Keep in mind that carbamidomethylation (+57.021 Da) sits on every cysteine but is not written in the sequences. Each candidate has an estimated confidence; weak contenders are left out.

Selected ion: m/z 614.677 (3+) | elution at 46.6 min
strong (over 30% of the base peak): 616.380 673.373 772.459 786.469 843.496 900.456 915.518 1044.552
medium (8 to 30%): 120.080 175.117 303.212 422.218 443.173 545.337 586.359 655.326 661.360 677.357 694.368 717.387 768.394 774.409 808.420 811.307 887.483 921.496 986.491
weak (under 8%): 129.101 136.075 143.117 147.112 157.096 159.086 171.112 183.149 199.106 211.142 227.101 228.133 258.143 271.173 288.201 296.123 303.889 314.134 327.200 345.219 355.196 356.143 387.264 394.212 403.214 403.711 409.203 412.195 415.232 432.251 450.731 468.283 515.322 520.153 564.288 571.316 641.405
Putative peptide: QM(+15.99)VVAGALGGVAGVAISGLR
Confidence: probable, 90%
Intensity explained: 39%
Bonds covered: 9 of 19
Residues the ladder does not order: Q1-G10, G13-V14
What each peak is: 772.459 y8, 843.496 y9, 616.380 y6, 900.456 b10, 768.394 b8-H2O, 545.337 y5, 175.117 y1, 655.326 b7-H2O, 432.251 y4, 288.201 y2, 228.133 internal VAG, 415.232 y4-NH3, 345.219 y3, 327.200 internal VVAG, 271.173 y2-NH3, 258.143 internal ISG

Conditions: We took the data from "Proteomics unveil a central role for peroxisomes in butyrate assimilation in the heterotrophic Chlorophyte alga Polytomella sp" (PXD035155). In terms of species, the sample is from Polytomella sp. SAG 198.80. Digestion enzyme: trypsin. Note that the instrument was Q Exactive HF.